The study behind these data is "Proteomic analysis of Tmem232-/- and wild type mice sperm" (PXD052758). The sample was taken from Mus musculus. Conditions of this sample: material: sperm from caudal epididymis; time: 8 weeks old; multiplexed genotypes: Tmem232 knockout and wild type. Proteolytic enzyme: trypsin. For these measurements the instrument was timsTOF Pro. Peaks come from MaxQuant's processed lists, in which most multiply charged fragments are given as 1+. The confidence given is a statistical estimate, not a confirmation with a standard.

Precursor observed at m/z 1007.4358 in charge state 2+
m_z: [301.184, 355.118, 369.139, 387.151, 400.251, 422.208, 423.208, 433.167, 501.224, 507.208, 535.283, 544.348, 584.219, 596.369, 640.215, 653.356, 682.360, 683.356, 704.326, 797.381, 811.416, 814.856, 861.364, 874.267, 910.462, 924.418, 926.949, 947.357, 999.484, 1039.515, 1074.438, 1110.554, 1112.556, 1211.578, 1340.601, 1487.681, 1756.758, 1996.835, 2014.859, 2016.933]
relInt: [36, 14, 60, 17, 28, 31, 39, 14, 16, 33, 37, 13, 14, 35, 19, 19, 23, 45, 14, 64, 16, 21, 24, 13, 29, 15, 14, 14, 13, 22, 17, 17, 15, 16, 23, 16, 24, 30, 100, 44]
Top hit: EEQC(cam)QDNAELDFISGMK
ID confidence: 99%
Lower-ranked matches: none found
Theoretical neutral mass: 2012.8456 Da | Precursor error: +5.7 ppm | Matched intensity: 28% | Protein match: A-kinase anchor protein 4 (Akap4, Q60662) | Protein positions: 673-689 | Neutral mass: 2012.857 Da | Specificity: one end was not made by the enzyme | Residues the ladder does not order: E1-Q3, C4-N7, S14-K17
Assigned peaks:
mz,ion
422.208,y4+
535.283,y5+
682.360,y6+
797.381,y7+
910.462,y8+
1039.515,y9+
1110.554,y10+
387.151,b3+
369.139,b3-H2O+